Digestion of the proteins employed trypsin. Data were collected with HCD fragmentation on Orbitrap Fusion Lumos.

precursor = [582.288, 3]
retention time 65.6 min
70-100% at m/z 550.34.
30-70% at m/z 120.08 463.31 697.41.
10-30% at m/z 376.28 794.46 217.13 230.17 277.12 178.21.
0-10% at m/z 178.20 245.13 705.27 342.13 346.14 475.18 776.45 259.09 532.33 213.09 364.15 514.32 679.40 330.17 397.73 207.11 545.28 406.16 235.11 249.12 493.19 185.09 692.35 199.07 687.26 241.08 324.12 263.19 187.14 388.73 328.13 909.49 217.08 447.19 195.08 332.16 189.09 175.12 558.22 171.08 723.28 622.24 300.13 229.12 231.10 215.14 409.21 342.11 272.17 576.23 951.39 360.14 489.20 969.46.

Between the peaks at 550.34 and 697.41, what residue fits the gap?
Delta = 147.07; match: phenylalanine (F) (residue mass 147.07).

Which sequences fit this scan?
{"ESFEETLDPFSSK(tmt)": "very strong"}

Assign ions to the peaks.
376.28 = y1 +K(tmt); 463.31 = y2 +S; 550.34 = y3 +S; 697.41 = y4 +F; 794.46 = y5 +P; 397.73 = y5^2; 909.49 = y6 +D; 217.08 = b2 +ES; 364.15 = b3 +F; 493.19 = b4 +E; 622.24 = b5 +E; 723.28 = b6 +T; 951.39 = b8 +LD; 532.33 = y3-H2O; 679.40 = y4-H2O; 776.45 = y5-H2O; 388.73 = y5-H2O^2; 199.07 = b2-H2O; 346.14 = b3-H2O; 475.18 = b4-H2O; 705.27 = b6-H2O; 189.09 = a2; 185.09 = internal-DP-CO; 187.14 = internal-TL-CO; 207.11 = internal-SF-CO; 213.09 = internal-DP; 215.14 = internal-TL; 217.13 = internal-PF-CO; 229.12 = internal-LD; 231.10 = internal-ET; 235.11 = internal-SF; 241.08 = internal-EE-H2O; 245.13 = internal-PF; 249.12 = internal-FE-CO; 259.09 = internal-EE; 277.12 = internal-FE; 330.17 = internal-TLD; 332.16 = internal-PFS; 342.13 = internal-EET-H2O; 360.14 = internal-EET; 406.16 = internal-FEE; 447.19 = internal-DPFS; 120.08 = immonium F; 230.17 = intact tag

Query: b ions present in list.
b2, b3, b4, b5, b6 and b8.

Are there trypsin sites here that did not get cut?
None.

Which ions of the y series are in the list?
y1, y2, y3, y4, y5 and y6.

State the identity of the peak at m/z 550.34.
Identity of m/z 550.34: y3 - the last 3 residues (SSK), charge 1+.